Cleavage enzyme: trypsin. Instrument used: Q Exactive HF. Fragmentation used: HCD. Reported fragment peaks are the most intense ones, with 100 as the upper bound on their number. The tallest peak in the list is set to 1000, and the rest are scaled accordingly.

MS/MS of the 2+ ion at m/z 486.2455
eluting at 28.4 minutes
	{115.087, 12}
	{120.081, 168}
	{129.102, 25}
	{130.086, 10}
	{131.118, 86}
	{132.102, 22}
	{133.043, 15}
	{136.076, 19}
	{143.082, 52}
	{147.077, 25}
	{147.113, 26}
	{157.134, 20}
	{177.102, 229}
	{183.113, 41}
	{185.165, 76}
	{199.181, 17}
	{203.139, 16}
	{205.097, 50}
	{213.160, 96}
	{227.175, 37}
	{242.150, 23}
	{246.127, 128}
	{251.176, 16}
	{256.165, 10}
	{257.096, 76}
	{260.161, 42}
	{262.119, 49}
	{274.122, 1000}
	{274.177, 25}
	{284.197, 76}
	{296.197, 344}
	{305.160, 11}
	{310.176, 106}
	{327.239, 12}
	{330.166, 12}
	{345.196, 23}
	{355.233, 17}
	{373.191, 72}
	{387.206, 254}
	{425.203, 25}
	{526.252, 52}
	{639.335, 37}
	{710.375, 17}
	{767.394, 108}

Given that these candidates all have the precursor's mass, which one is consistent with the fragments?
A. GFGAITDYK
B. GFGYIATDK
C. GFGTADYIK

Answer: A, GFGAITDYK.

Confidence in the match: near certain
Identified fragments:
ion	m/z
y1	147.113
y2	310.176
y3	425.203
y4	526.252
y5	639.335
y6	710.375
y7	767.394
b2	205.097
b3	262.119
y1-H2O	129.102
y1-NH3	130.086
a2	177.102
internal GAI	242.150
internal ITD	330.166
immonium F	120.081
immonium Y	136.076